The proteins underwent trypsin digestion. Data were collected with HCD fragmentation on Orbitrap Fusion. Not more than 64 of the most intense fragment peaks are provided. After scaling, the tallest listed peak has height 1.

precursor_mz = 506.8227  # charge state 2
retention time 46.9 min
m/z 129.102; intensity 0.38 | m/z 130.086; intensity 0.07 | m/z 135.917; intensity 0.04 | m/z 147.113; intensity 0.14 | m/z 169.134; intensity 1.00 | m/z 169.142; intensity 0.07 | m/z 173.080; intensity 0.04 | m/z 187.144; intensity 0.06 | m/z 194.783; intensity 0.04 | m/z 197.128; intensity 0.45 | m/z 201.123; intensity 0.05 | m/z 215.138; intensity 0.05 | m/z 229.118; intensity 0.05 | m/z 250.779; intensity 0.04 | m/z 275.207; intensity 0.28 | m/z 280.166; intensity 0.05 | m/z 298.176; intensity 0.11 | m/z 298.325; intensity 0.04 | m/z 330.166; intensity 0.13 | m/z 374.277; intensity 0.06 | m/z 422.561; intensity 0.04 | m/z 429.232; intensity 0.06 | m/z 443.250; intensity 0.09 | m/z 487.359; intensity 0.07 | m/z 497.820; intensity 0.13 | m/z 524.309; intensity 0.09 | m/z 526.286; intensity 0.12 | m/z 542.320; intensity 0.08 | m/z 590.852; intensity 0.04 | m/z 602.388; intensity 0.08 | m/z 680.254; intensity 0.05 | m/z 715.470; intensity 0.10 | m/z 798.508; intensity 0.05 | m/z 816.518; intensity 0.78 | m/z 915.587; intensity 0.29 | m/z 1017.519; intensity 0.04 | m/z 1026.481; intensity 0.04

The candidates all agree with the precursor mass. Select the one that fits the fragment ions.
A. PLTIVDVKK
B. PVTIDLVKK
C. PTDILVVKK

The answer is B, PVTIDLVKK.

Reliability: 0.99
Ion assignments: 129.102 is y1-H2O, 130.086 is y1-NH3, 147.113 is y1, 169.134 is a2, 187.144 is int TI-CO, 197.128 is b2, 201.123 is int VT, 215.138 is int TI, 229.118 is int ID, 275.207 is y2, 280.166 is b3-H2O, 298.176 is b3, 330.166 is int TID, 374.277 is y3, 429.232 is int VTID, 443.250 is int TIDL, 487.359 is y4, 497.820 is precursor-H2O 2+, 526.286 is b5, 602.388 is y5, 715.470 is y6, 798.508 is y7-H2O, 816.518 is y7, 915.587 is y8